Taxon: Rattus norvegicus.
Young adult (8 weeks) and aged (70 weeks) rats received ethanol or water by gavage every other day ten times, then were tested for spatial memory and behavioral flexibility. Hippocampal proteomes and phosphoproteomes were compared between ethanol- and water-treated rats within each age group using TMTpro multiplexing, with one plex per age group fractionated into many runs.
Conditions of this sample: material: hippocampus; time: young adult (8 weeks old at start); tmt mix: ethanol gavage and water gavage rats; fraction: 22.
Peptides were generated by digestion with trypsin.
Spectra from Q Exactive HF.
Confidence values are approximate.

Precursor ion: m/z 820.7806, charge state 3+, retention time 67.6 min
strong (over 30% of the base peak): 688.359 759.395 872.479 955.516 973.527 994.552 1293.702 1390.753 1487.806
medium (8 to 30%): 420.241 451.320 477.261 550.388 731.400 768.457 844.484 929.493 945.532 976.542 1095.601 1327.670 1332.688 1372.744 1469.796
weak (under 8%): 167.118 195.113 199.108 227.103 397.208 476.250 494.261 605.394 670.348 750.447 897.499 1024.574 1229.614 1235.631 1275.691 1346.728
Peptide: (tmtpro)-DGPNALTPPPTTPEW(diox)VK(tmtpro), probability 90%
Mods: a TMTpro tag on the N-terminus, dioxidation on W15 and a TMTpro tag on K17
Mass error: +0.3 ppm
Share of listed intensity explained: 92%
Bond coverage: 14 of 16
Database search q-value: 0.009
Order not fixed by the main ion series: P3-N4, P10-T11
What each peak is: 167.118 -> PP-CO internal | 195.113 -> PP internal | 199.108 -> TP internal | 227.103 -> PE internal | 397.208 -> PPTT internal | 420.241 -> b1 | 451.320 -> y1 | 477.261 -> b2 | 494.261 -> PPPTT internal | 550.388 -> y2 | 670.348 -> b4-H2O | 688.359 -> b4 | 731.400 -> a5 | 750.447 -> y3-H2O | 759.395 -> b5 | 768.457 -> y3 | 844.484 -> a6 | 872.479 -> b6 | 897.499 -> y4 | 945.532 -> a7 | 955.516 -> b7-H2O | 973.527 -> b7 | 976.542 -> y5-H2O | 994.552 -> y5 | 1095.601 -> y6 | 1275.691 -> y8-H2O | 1293.702 -> y8 | 1372.744 -> y9-H2O | 1390.753 -> y9 | 1469.796 -> y10-H2O | 1487.806 -> y10